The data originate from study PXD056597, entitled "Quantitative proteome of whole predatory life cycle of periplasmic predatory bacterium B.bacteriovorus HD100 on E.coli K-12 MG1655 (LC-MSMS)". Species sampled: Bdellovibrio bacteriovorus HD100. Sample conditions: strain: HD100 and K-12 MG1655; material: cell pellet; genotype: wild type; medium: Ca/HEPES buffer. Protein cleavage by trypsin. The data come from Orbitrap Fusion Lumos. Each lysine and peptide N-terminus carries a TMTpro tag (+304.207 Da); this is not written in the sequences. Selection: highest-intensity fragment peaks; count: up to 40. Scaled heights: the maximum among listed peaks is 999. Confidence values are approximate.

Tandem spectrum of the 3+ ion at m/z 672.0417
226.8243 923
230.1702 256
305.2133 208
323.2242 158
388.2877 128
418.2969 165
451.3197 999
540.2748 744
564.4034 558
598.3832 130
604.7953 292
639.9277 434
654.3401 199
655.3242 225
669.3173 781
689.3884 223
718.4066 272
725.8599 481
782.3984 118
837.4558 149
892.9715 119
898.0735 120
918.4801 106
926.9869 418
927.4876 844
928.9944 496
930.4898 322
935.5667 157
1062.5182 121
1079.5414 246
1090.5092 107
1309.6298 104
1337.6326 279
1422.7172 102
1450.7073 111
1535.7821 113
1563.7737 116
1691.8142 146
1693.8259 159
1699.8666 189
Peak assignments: y1+ +K = 451.3197, y2+ +L = 564.4034, y5+ +EEL = 935.5667, b6+ = 1079.5414, b6++ = 540.2748, b7++ +E = 604.7953, b8+ +E = 1337.6326, b8++ = 669.3173, b9+ +L = 1450.7073, b9++ = 725.8599, b10++ +L = 782.3984, y10-H2O+ = 1535.7821, b6-NH3+ = 1062.5182, a8+ = 1309.6298, a9+ = 1422.7172, intact tag = 305.2133
Best hit: RSWTEDEELLK
Estimated confidence: 99%
Chemical formula: C77[13C]14H146N18[15N]4O28
Calculated monoisotopic mass: 2013.1028 Da
Bonds covered: 5 of 10
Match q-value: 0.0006
Order taken from the database: R1-D6